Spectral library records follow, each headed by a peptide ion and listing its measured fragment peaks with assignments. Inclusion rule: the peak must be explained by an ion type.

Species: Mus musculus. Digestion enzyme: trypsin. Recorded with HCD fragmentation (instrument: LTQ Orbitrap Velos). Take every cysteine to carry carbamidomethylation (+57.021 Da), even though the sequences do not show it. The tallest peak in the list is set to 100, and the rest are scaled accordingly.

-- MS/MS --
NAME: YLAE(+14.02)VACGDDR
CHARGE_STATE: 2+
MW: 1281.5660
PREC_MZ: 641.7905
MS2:
112.087 (I=3) "imm. R-17"
136.076 (I=100) "imm. Y"
143.118 (I=8) "int VA-28"
158.093 (I=3) "y1-17"
171.113 (I=8) "int VA"
175.119 (I=35) "y1"
187.108 (I=10) "int AE(+14.02)-28"
215.102 (I=17) "int AE(+14.02)"
243.133 (I=2) "int E(+14.02)V"
249.160 (I=81) "a2"
273.120 (I=4) "y2-17"
277.155 (I=48) "b2"
290.145 (I=38) "y2"
314.171 (I=8) "int AE(+14.02)V"
328.189 (I=6) "int LAE(+14.02)"
333.085 (I=4) "int CGD"
348.193 (I=19) "b3"
445.166 (I=4) "y4-17"
462.191 (I=6) "y4"
605.203 (I=5) "y5-17"
622.221 (I=11) "y5"
676.229 (I=3) "y6-17"
693.261 (I=35) "y6"
792.330 (I=25) "y7"
935.388 (I=16) "y8"
1006.425 (I=32) "y9"
1119.514 (I=3) "y10"
Certainty: fairly confident, 90%